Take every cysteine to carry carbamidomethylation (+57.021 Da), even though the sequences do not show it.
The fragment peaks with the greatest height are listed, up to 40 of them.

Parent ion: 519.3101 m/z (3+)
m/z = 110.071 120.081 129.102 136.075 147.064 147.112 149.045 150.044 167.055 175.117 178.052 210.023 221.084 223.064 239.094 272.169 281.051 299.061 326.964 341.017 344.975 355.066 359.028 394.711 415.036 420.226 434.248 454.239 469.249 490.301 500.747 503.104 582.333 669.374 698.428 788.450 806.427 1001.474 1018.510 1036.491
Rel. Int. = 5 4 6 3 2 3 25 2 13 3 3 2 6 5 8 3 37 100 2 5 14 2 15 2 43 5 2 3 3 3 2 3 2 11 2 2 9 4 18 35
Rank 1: AKAGVQSGTNALLVVK
Reliability: 60%
Identified fragments: 147.112: y1; 129.102: y1-H2O

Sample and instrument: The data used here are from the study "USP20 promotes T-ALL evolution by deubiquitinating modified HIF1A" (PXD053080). The sample derives from Homo sapiens. Experimental condition: material: cell lysate immunoprecipitate; genotype: USP20-Flag overexpression; treatment: control IgG pull-down. Proteolysis was carried out with trypsin. For these measurements the instrument was Orbitrap Exploris 480. The peak lists were processed by MaxQuant, which moves fragments of known charge to their 1+ m/z.